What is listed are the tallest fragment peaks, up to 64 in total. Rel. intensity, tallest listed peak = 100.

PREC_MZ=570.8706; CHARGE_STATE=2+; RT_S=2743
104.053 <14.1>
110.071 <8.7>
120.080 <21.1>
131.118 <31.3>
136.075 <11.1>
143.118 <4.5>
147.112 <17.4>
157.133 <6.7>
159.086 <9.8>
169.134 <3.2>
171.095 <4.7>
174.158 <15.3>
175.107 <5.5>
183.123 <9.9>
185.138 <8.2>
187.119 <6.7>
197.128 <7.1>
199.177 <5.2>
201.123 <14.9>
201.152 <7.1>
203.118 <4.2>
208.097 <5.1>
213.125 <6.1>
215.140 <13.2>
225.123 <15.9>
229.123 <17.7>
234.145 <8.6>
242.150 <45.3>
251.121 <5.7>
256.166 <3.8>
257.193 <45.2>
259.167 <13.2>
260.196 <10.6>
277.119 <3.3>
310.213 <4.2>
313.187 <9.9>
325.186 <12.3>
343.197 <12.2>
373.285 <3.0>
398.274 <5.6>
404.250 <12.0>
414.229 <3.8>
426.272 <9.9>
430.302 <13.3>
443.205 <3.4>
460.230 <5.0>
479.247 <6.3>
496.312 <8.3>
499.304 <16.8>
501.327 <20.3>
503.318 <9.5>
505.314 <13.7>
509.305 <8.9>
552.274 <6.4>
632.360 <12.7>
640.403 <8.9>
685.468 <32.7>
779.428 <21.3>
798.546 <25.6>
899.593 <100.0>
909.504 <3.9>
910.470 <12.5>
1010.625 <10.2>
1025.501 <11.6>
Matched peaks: y1 +K 147.112 | y2 +I 260.196 | y3 +I 373.285 | y4 +G 430.302 | y7 +IAA 685.468 | y8 +L 798.546 | y9 +T 899.593 | b2 +IQ 242.150 | b3 +T 343.197 | b6 +LIA 640.403 | y10-NH3 1010.625 | b2-NH3 225.123 | b3-H2O 325.186 | internal-IAA 256.166 | internal-IAAG 313.187
Top candidate: IQTLIAAGIIK
ID confidence: confident, 99%
Other candidates: none close
Mods: none | Elemental formula: C53H97N13O14 | Precursor mass error: -1.0 ppm | Intensity explained: 38% | Bonds covered: 8 of 10 | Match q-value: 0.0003

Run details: Digest: trypsin.